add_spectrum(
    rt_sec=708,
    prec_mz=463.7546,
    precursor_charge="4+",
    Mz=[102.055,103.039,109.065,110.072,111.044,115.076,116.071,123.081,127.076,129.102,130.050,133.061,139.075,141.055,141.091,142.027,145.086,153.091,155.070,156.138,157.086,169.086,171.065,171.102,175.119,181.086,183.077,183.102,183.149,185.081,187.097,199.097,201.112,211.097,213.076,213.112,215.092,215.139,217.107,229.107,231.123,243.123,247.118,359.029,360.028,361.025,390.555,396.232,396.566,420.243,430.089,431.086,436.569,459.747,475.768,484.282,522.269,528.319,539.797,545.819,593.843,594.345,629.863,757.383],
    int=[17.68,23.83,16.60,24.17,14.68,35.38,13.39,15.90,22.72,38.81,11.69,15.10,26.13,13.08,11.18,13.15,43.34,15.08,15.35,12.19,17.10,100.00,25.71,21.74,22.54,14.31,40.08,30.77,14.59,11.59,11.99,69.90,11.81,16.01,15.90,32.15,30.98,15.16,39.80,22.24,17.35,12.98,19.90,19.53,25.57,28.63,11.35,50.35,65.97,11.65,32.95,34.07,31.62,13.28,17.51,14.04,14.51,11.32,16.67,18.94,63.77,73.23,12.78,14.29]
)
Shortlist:
#1 RRLEQRQQPDEQLR [90%]
Elemental formula: C75H130N30O25 | Calculated monoisotopic mass: 1850.9823 Da | Protein match: Heterogeneous nuclear ribonucleoprotein L (Hnrnpl, Q8R081) | Residues: 14-27
Peaks accounted for:
175.119 → y(1)
757.383 → y(6)
484.282 → b(7)^2
436.569 → b(10)^3
522.269 → b(12)^3
475.768 → b(7)-17^2
539.797 → b(8)-17^2
102.055 → immonium E

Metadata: The biological source of the sample is Mus musculus. The sample: material: brain; strain: C57BL/KS; genotype: Lepr db/+; health: lean control; time: age 15 weeks. A protease was not used on the sample before the peptides were measured. Peptides were fragmented with HCD.